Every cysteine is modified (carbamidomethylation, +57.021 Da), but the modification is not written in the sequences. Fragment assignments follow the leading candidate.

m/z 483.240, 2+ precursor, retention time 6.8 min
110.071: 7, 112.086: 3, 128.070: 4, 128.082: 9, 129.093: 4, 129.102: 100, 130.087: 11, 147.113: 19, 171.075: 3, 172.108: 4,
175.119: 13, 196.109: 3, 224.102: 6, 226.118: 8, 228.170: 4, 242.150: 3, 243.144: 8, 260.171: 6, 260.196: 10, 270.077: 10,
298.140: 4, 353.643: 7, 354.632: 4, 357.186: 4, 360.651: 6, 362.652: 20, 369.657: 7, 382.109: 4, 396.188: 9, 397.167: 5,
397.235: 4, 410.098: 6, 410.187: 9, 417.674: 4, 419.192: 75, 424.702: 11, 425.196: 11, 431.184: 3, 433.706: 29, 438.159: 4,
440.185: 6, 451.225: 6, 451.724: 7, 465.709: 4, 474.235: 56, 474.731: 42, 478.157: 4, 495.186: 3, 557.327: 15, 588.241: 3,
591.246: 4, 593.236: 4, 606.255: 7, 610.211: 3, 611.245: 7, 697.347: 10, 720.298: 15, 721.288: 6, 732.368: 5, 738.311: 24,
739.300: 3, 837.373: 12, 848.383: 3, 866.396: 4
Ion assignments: 419.192: y3 | 474.235: parent-H2O++ | 474.731: parent-NH3++ | 738.311: y6 | 720.298: y6-H2O | 175.119: y1 | 837.373: y7 | 396.188: b7++ | 410.187: y7-H2O++ | 606.255: y5-NH3 | 369.657: y6++ | 721.288: y6-NH3 | 360.651: y6-H2O++ | 228.170: b2 | 112.086: immonium R-NH3
Leading candidate: KVDGFDER
Probability correct: 0.40
Other contenders: nothing close
Precursor neutral mass: 964.465 Da

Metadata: The sample is from Marchantia polymorpha. The sample: run type: fraction series; material: thallus with rhizoids; pooled conditions: Tak-1, Tak-2, Mpfer-1, Mpmri-1; extract: strong cation exchange fractionation; fraction: SCX fraction 7. The enzyme used for digestion was trypsin. Tandem mass spectra were obtained on Q Exactive Plus by means of HCD fragmentation.